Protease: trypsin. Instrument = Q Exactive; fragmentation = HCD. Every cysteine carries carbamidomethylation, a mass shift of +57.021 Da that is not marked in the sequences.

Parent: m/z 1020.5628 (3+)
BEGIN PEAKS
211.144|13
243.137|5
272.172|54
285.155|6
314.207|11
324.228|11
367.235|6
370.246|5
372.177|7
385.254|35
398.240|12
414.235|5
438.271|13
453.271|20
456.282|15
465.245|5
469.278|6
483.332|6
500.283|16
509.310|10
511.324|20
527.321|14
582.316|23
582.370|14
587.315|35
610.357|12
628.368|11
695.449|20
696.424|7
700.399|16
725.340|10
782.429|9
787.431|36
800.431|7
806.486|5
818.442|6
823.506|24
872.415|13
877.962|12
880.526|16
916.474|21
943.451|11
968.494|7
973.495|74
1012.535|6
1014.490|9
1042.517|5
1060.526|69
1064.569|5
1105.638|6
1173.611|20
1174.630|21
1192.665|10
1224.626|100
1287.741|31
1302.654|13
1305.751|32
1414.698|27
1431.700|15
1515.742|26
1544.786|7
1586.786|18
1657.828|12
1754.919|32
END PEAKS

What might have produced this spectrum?
1. AGGVLLALQGPQSIPLLEELSGESLSDLPR | 99%

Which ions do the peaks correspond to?
272.172	y2 +PR
385.254	y3 +L
500.283	y4 +D
587.315	y5 +S
700.399	y6 +L
787.431	y7 +S
916.474	y8 +E
973.495	y9 +G
1060.526	y10 +S
1173.611	y11 +L
1302.654	y12 +E
1431.700	y13 +E
1544.786	y14 +L
1754.919	y16 +PL
877.962	y16(2+)
285.155	b4
398.240	b5 +L
511.324	b6 +L
695.449	b8 +AL
823.506	b9 +Q
880.526	b10 +G
1105.638	b12 +PQ
1192.665	b13 +S
1305.751	b14 +I
1042.517	y10-H2O
1287.741	b14-H2O
370.246	a5
483.332	a6
211.144	internal-IP
324.228	internal-IPL
372.177	internal-LEE
453.271	internal-PLLE
582.316	internal-PLLEE
Probably co-isolated: SLLAAATWPLAAFGEFTSGK, charge 2, m/z 1019.54; its peaks: b3 314.207, b5 456.282, b6 527.321, b7 628.368, y8 872.415, y9 943.451, y10 1014.490, y12 1224.626